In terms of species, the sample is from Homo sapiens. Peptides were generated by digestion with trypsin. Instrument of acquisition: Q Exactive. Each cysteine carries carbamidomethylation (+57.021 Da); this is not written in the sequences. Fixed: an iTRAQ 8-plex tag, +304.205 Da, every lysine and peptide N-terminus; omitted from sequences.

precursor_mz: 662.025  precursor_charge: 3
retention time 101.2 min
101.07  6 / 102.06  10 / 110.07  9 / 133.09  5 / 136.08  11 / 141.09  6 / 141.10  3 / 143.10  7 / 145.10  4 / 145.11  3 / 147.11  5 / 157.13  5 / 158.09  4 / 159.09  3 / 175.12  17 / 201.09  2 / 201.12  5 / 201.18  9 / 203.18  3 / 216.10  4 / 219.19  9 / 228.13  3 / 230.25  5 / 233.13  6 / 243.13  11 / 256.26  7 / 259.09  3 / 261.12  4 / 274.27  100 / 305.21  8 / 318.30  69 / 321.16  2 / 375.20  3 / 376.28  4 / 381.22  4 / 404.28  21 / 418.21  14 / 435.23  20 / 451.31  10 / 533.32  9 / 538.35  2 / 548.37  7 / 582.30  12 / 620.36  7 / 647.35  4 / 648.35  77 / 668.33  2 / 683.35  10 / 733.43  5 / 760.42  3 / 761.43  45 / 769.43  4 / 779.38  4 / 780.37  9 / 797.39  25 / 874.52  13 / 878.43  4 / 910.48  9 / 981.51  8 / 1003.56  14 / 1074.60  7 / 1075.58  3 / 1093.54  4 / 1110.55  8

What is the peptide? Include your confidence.
  VEDIIEAINTFPYR	0.99

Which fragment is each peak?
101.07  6 [unknown] / 102.06  10 [Imm-E] / 110.07  9 [unknown] / 133.09  5 [unknown] / 136.08  11 [Imm-Y] / 141.09  6 [unknown] / 141.10  3 [unknown] / 143.10  7 [unknown] / 145.10  4 [unknown] / 145.11  3 [unknown] / 147.11  5 [unknown] / 157.13  5 [unknown] / 158.09  4 [y1-NH3] / 159.09  3 [unknown] / 175.12  17 [y1] / 201.09  2 [int. EA] / 201.12  5 [unknown] / 201.18  9 [unknown] / 203.18  3 [unknown] / 216.10  4 [int. NT] / 219.19  9 [unknown] / 228.13  3 [int. IN] / 230.25  5 [unknown] / 233.13  6 [int. PY-CO] / 243.13  11 [int. IE] / 256.26  7 [unknown] / 259.09  3 [unknown] / 261.12  4 [int. PY] / 274.27  100 [unknown] / 305.21  8 [tag ion] / 318.30  69 [unknown] / 321.16  2 [y2-NH3] / 375.20  3 [unknown] / 376.28  4 [a1] / 381.22  4 [unknown] / 404.28  21 [b1] / 418.21  14 [y3-NH3] / 435.23  20 [y3] / 451.31  10 [unknown] / 533.32  9 [b2] / 538.35  2 [unknown] / 548.37  7 [unknown] / 582.30  12 [y4] / 620.36  7 [a3] / 647.35  4 [unknown] / 648.35  77 [b3] / 668.33  2 [unknown] / 683.35  10 [y5] / 733.43  5 [unknown] / 760.42  3 [unknown] / 761.43  45 [b4] / 769.43  4 [unknown] / 779.38  4 [y6-H2O] / 780.37  9 [y6-NH3] / 797.39  25 [y6] / 874.52  13 [b5] / 878.43  4 [unknown] / 910.48  9 [y7] / 981.51  8 [y8] / 1003.56  14 [b6] / 1074.60  7 [b7] / 1075.58  3 [unknown] / 1093.54  4 [y9-NH3] / 1110.55  8 [y9]